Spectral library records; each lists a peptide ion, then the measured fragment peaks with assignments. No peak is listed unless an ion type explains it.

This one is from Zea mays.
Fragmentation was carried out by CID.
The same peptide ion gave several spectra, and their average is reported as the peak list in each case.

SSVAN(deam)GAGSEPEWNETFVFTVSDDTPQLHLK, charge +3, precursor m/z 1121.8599
[274.139,206] b(3)
[345.167,263] b(4)
[460.195,209] b(5)
[499.205,168] b(6)-H2O
[517.218,240] b(6)
[560.262,111] a(7)
[570.240,260] b(7)-H2O
[588.254,716] b(7)
[628.256,118] b(8)-NH3
[645.281,257] b(8)
[677.360,168] y(12)++
[732.307,270] b(9)
[735.437,403] y(6)
[836.510,119] y(7)
[843.330,242] b(10)-H2O
[861.347,999] b(10)
[873.949,200] y(15)++
[951.512,198] y(8)
[1030.799,613] y(28)+++
[1063.822,201] y(29)+++
[1064.154,464] y(29)+++ 13C
[1115.840,533] p-H2O+++
[1153.572,274] y(10)
[1252.090,533] y(21)++
[1316.613,104] y(22)++
[1317.095,149] y(22)++ 13C
[1388.645,213] y(24)++
[1424.179,159] y(25)++
[1510.197,94] y(27)++
[1510.680,264] y(27)++ 13C
[1516.586,108] b(15)
Chance of being right: 99%

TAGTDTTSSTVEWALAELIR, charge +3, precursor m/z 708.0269
[288.200,73] y(2)
[401.281,110] y(3)
[486.279,55] y(8)++
[486.773,51] y(8)++ 13C
[500.247,30] internal EWAL
[530.319,293] y(4)
[547.233,132] b(6)
[601.358,816] y(5)
[714.440,999] y(6)
[717.299,73] b(8)-H2O
[735.306,94] b(8)
[785.479,685] y(7)
[804.330,57] b(9)-H2O
[905.368,268] b(10)-H2O
[923.376,118] b(10)
[971.557,516] y(8)
[1022.441,51] b(11)
[1082.593,37] y(9)-H2O
[1100.594,193] y(9)
[1133.484,67] b(12)-H2O
[1151.494,291] b(12)
Chance of being right: 99%

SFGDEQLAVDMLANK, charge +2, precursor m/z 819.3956
[207.109,82] a(2)
[261.150,61] y(2)
[332.185,173] y(3)
[407.148,157] b(4)
[445.271,145] y(4)
[518.178,109] b(5)-H2O
[536.190,206] b(5)
[576.308,167] y(5)
[646.238,145] b(6)-H2O
[664.246,298] b(6)
[691.334,576] y(6)
[702.333,90] y(13)++
[749.337,103] a(7)
[759.320,125] b(7)-H2O
[777.330,352] b(7)
[790.400,541] y(7)
[810.379,155] p-H2O++
[810.881,176] p-NH3++
[830.358,106] b(8)-H2O
[848.367,176] b(8)
[861.438,999] y(8)
[947.436,135] b(9)
[974.521,470] y(9)
[1062.460,63] b(10)
[1085.562,90] y(10)-NH3
[1102.578,213] y(10)
[1193.498,49] b(11)
[1231.618,91] y(11)
[1403.670,92] y(13)
[1404.670,97] y(13) 13C
Chance of being right: 99%